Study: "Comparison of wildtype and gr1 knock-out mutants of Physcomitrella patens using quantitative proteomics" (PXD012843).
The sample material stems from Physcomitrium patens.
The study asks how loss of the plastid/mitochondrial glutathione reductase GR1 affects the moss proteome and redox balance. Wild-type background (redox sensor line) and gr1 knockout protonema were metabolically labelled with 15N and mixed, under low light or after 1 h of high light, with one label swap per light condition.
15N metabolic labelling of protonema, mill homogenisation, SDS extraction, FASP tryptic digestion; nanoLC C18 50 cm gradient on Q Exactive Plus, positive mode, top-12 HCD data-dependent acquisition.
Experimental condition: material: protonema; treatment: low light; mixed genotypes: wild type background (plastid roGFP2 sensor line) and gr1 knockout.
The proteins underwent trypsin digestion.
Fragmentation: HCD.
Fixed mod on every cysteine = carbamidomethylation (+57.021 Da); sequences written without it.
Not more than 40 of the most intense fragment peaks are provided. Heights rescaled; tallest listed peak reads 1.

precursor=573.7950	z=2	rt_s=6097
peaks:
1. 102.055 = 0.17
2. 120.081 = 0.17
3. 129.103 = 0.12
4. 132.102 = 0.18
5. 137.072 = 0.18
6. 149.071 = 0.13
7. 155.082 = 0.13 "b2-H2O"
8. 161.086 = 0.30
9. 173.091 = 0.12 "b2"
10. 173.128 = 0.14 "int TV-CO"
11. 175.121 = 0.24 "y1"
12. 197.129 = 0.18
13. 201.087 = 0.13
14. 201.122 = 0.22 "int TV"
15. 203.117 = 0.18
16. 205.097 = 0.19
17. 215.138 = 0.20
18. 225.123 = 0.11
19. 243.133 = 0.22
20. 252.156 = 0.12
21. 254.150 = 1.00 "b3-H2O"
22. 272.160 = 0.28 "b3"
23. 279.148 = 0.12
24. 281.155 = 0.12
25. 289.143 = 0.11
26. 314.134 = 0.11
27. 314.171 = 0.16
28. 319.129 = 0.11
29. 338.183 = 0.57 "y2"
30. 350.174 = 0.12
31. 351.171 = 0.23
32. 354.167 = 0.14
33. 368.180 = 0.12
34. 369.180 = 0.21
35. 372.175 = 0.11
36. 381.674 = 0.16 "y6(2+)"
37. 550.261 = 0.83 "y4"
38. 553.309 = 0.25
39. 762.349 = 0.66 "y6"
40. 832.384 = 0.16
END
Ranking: {"ATVIPDPDYR": "confident, 99%"}
Modified residues: none
Chemical formula: C51H79N13O17
Monoisotopic mass: 1145.5717 Da
Mass error: +3.3 ppm
Share of listed intensity explained: 48%
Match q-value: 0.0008
Protein: DUF3119 family protein (LOC112284797, A9SGC1)
Residues: 82-91
Precursor neutral mass: 1145.575 Da
Residues the ladder does not order: A1-T2, P5-D6, P7-D8